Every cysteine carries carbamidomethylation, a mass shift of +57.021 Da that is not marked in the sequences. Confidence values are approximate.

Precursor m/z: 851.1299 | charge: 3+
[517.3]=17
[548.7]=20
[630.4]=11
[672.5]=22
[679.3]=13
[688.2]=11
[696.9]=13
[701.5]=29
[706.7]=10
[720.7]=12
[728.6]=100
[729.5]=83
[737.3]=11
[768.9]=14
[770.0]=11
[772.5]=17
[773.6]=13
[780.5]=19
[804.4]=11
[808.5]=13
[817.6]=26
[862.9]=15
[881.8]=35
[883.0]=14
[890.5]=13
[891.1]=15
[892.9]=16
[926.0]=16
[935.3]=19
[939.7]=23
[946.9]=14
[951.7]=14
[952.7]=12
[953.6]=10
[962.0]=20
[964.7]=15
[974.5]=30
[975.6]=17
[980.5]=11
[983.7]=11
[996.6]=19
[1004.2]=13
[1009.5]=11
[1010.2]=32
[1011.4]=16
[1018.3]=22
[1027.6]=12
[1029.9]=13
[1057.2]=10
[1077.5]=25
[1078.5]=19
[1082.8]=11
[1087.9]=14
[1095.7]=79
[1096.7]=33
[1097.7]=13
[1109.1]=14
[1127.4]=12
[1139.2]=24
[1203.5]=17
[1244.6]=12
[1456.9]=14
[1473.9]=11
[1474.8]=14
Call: HVVYPTAWM(ox)NQLPLLAAIEIQK - 0.98
Modifications: oxidation on M9
Theoretical neutral mass: 2550.3669 Da
Error: +0.4 ppm
Share of listed intensity explained: 41%
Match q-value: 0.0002
From protein: Biotinidase (BTD, P43251)
Protein's organism: Homo sapiens
Neutral mass: 2550.368 Da
Assignments: 517.3 = y4, 630.4 = y5, 672.5 = b11 2+, 701.5 = y6, 728.6 = b12 2+, 772.5 = y7, 881.8 = b15-H2O 2+, 890.5 = b15 2+, 892.9 = y15 2+, 926.0 = b16 2+, 962.0 = b17 2+, 1018.3 = b18 2+ or y18-H2O 2+, 1082.8 = b19 2+, 1095.7 = y10, 1096.7 = y10 13C, 1109.1 = y19 2+, 1139.2 = b20 2+, 1203.5 = b21 2+, 1456.9 = b12

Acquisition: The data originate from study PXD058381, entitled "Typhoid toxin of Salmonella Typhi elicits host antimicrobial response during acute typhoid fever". Species of origin: Homo sapiens. Sample conditions: material: blood plasma, immunodepleted of 14 abundant proteins. Proteins were subjected to digestion with trypsin. Recorded with CID fragmentation (instrument: LTQ Orbitrap Elite). Low-resolution MS/MS; allow 0.5 m/z on fragment masses.